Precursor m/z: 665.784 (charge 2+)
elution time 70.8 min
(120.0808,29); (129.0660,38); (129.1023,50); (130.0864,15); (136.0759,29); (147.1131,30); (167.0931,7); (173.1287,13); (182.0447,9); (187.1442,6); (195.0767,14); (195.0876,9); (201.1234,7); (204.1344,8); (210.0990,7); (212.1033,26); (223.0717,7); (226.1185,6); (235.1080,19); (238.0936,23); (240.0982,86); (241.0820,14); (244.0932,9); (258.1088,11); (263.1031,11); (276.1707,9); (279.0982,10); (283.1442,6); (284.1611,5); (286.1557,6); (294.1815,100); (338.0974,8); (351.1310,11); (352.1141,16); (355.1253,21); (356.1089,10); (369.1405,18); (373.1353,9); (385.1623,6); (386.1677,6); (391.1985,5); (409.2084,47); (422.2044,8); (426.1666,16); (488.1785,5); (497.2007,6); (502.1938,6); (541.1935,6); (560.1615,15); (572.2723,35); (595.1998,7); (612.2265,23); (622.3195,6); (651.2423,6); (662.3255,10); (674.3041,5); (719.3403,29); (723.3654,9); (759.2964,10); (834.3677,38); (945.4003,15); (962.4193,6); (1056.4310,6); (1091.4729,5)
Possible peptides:
1) (pyro)-QQEQDFYDFK, 0.99
Chemical formula: C61H79N13O21
Calculated mass: 1329.5513 Da
Explained intensity: 73%
Cleavages seen: 8 of 9
Neutral mass: 1329.553 Da
Residues whose order the peaks leave open: Q1-Q2
Ion assignments:
120.0808 → imm. F
129.1023 → y1-H2O
130.0864 → y1-NH3
136.0759 → imm. Y
147.1131 → y1
212.1033 → a2
223.0717 → b2-NH3
235.1080 → int DF-CO
240.0982 → b2
244.0932 → int QD
258.1088 → int QE
263.1031 → int DF
276.1707 → y2-H2O
279.0982 → int YD
294.1815 → y2
351.1310 → b3-H2O
352.1141 → b3-NH3
355.1253 → int EQD-H2O
369.1405 → b3
373.1353 → int EQD
386.1677 → int QEQ
391.1985 → y3-H2O
409.2084 → y3
426.1666 → int DFY
497.2007 → b4
541.1935 → int DFYD
572.2723 → y4
595.1998 → b5-NH3
612.2265 → b5
719.3403 → y5
759.2964 → b6
834.3677 → y6
945.4003 → y7-NH3
962.4193 → y7
1091.4729 → y8

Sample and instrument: Source species: Homo sapiens. Conditions of this sample: clinical group: histologically normal; time: fetal; material: heart; extract: basic reversed-phase peptide fractionation; method: basic reversed-phase fractionation, LTQ Orbitrap Elite; fraction: 07. Note that fragmentation was by HCD.